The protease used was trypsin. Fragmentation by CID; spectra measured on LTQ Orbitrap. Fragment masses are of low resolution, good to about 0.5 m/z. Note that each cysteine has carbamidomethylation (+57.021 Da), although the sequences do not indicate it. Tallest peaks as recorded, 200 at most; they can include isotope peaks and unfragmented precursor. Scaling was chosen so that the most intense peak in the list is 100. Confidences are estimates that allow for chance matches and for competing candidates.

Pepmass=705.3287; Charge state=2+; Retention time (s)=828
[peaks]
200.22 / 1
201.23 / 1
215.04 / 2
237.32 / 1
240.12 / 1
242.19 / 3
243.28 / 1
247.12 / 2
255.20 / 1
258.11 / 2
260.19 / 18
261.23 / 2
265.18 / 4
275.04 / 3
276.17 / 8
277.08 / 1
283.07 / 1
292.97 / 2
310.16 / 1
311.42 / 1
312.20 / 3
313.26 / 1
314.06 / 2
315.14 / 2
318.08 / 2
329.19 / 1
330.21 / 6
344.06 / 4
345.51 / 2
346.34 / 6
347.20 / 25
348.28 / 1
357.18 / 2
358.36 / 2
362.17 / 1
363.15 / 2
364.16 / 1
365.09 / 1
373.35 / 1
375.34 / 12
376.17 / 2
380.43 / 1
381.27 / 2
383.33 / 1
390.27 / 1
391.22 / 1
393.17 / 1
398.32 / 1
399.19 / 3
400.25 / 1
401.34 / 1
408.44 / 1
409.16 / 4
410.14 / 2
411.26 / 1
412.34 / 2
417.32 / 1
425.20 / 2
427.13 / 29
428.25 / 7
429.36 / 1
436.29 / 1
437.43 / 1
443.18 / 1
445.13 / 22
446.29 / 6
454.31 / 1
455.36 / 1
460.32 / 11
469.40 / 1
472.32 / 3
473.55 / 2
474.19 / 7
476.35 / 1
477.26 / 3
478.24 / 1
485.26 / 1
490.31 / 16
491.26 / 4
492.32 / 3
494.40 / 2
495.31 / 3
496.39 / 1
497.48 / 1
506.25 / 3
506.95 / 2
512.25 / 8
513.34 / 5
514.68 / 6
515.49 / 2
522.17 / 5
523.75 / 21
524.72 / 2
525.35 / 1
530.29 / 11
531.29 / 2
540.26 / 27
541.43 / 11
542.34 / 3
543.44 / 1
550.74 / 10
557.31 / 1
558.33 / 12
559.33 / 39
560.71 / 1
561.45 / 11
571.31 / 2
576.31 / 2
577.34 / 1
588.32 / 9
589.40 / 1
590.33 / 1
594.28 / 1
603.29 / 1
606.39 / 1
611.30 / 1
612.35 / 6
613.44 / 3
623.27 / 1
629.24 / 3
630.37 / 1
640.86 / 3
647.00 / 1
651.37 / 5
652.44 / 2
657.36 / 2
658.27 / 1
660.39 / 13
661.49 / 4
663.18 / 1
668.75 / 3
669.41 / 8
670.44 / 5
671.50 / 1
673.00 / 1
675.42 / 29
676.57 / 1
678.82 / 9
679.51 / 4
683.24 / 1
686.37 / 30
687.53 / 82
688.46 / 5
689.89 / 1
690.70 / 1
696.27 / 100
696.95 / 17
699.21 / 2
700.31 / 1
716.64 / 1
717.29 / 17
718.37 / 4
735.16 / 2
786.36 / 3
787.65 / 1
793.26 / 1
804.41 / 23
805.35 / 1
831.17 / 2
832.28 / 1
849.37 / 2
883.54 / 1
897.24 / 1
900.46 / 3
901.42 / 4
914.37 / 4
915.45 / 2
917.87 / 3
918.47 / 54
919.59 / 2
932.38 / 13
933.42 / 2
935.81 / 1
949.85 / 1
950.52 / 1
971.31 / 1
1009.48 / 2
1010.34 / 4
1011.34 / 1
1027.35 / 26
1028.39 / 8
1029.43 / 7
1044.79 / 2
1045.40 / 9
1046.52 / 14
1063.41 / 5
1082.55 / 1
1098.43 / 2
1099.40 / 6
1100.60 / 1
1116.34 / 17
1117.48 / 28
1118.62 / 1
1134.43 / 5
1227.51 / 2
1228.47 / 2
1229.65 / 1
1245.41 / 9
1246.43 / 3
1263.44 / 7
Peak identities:
696.27,prec-H2O²⁺
918.47,y8
559.33,y10²⁺
675.42,y6
1117.48,y10 or b10-NH3
347.20,y3
804.41,y7
523.75,y9²⁺
717.29,b6-H2O
1046.52,y9
932.38,b8-H2O
561.45,y5
460.32,y4
588.32,b5-H2O
1045.40,b9-H2O
276.17,y2
474.19,b4-H2O
330.21,y3-NH3
1134.43,b10
1063.41,b9
901.42,y8-NH3
265.18,a2
900.46,y8-H2O
640.86,y11²⁺
786.36,y7-H2O
275.04,b2-H2O
919.59,y8 M+1
676.57,y6 M+1
589.40,b5-H2O M+1
805.35,y7 M+1
Peptide: EYAQNENTLAEK
Assignment confidence: 99%
Other contenders: none in contention
Formula: C59H92N16O24 | Theoretical neutral mass: 1408.6470 Da | Error: -3.0 ppm | Backbone bonds with an ion: 10 of 11 | Observed mass: 1408.643 Da | Order taken from the database: E11-K12